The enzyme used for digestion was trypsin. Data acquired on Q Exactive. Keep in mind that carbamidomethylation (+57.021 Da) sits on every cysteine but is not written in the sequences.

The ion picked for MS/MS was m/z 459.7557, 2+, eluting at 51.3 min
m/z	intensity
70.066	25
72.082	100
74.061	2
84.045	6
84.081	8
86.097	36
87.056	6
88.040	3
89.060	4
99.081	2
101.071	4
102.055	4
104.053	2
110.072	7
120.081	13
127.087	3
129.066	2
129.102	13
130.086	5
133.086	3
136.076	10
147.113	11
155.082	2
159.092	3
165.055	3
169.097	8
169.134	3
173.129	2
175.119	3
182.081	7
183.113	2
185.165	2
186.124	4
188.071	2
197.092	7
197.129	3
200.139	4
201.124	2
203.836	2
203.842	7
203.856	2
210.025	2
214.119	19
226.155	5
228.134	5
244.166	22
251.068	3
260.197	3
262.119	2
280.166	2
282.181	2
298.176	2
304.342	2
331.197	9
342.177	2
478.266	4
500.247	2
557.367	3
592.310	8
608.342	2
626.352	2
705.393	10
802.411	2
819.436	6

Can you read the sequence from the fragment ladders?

The precursor m/z of 459.7557 at charge 2+ translates to a neutral mass of 917.497 Da.

y-ion ladder, read starting at the C-terminus, from H2O plus a proton (19.018):
y1 147.113: +128.095 = K
y2 244.166: +97.053 = P
y3 331.197: +87.031 = S
y4 478.266: +147.069 = F
y5 592.310: +114.044 = N
y6 705.393: +113.083 = L/I
y7 819.436: +114.043 = N
MH+ exceeds the last y ion by 99.07, corresponding to V

Match: VNINFSPK, calculated mass 917.497 Da. Caveat: nothing in these steps tells L from I.

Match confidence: confident, 99%
Fragment assignments:
70.066  immonium P
72.082  immonium V
84.081  immonium K-NH3
86.097  immonium L/I
87.056  immonium N
120.081  immonium F
129.102  y1-H2O
130.086  y1-NH3
147.113  y1
186.124  a2
197.092  b2-NH3
200.139  int(NI-CO)
214.119  b2
226.155  y2-H2O
228.134  int(NI)
244.166  y2
262.119  int(NF)
331.197  y3
342.177  int(NIN)
478.266  y4
592.310  y5
705.393  y6
802.411  y7-NH3
819.436  y7